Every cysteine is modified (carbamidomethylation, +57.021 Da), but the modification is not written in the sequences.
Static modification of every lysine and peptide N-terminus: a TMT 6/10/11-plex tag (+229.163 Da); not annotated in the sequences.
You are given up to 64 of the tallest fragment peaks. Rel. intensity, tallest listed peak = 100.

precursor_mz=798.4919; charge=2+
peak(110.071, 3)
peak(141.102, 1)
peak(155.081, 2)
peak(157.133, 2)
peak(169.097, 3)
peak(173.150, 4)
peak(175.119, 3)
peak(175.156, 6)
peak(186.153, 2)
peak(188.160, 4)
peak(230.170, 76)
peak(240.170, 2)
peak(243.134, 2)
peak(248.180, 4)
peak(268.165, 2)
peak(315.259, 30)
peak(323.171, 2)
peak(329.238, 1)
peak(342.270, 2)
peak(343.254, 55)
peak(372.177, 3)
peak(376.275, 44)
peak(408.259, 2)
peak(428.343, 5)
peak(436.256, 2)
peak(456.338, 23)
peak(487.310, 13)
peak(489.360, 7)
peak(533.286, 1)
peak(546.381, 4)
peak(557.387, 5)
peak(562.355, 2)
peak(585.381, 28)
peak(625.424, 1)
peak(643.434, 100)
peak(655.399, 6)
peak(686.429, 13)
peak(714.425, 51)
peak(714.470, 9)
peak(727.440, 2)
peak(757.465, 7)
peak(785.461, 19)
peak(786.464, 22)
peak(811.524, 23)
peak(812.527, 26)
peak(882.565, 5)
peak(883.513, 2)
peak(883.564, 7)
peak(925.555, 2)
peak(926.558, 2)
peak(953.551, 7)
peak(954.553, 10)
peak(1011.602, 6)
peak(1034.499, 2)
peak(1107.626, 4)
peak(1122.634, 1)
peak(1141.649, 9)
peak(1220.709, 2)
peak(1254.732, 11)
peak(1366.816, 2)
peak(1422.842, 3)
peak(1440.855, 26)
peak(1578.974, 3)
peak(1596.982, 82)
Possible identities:
#1 IIEEAPAPGIK (99%)
Calculated mass: 1594.9700 Da; Precursor mass error: -0.5 ppm; Intensity explained: 67%; Source protein: Methylcrotonoyl-CoA carboxylase subunit alpha, mitochondrial (MCCC1, Q96RQ3); Location: 285-295; Protein's organism: Homo sapiens; Stretches of unproven order: none
Matched peaks: 141.102: AP-28 internal, 155.081: PG internal, 169.097: AP internal, 230.170: cleaved tag, 243.134: IE internal, 268.165: PGI internal, 315.259: a1, 323.171: PAPG internal, 343.254: b1, 372.177: IEE internal, 376.275: y1, 428.343: a2, 436.256: PAPGI internal, 456.338: b2, 489.360: y2, 546.381: y3, 557.387: a3, 585.381: b3, 625.424: y4-18, 643.434: y4, 686.429: a4, 714.425: b4, 714.470: y5, 757.465: a5, 785.461: b5, 811.524: y6, 882.565: y7, 925.555: a7, 926.558: a7 M+1, 953.551: b7, 1011.602: y8, 1107.626: b9, 1122.634: y9-18, 1220.709: b10

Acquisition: Organism: Homo sapiens. The protease used was trypsin. The spectra were recorded on Q Exactive HF-X. Peaks come from MaxQuant's processed lists, in which most multiply charged fragments are given as 1+.